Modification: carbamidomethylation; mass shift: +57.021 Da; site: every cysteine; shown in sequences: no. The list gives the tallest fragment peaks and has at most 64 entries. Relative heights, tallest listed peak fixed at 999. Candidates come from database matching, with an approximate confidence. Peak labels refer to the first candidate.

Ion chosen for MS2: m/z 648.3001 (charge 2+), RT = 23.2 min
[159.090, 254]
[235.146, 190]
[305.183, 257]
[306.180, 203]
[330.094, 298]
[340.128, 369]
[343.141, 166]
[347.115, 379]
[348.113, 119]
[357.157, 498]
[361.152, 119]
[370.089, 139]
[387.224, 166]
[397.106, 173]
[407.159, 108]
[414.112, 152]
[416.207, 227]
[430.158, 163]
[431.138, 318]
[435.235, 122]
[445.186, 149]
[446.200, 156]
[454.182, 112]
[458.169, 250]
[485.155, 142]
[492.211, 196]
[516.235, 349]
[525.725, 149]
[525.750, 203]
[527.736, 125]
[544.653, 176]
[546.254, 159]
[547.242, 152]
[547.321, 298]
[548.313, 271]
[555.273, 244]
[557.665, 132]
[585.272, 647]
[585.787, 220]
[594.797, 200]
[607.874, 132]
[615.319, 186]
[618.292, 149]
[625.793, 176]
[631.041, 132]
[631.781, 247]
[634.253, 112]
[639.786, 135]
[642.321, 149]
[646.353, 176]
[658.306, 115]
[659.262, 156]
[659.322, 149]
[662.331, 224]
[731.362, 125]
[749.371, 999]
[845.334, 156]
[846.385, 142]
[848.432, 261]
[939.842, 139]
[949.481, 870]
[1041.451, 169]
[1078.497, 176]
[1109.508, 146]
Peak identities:
305.183 → y3
662.331 → y6
749.371 → y7
848.432 → y8
949.481 → y9
1109.508 → y10
347.115 → b2
416.207 → y4-H2O
731.362 → y7-H2O
546.254 → y10-H2O 2+
430.158 → b3-H2O
639.786 → prec-NH3 2+
343.141 → int(CTV-H2O)
361.152 → int(CTV)
159.090 → imm(W)
Rank 1: WCTVSDLEASK, 99%
Mods: only the fixed ones
Share of listed intensity explained: 32%
Backbone bonds with an ion: 6 of 10
Neutral mass: 1294.586 Da
Order not fixed by the main ion series: D6-E8, A9-K11

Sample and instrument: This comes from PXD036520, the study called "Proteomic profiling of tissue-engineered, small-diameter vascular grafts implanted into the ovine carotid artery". This sample is of Ovis aries origin. Digestion protease: trypsin. Mass spectrometer: timsTOF Pro.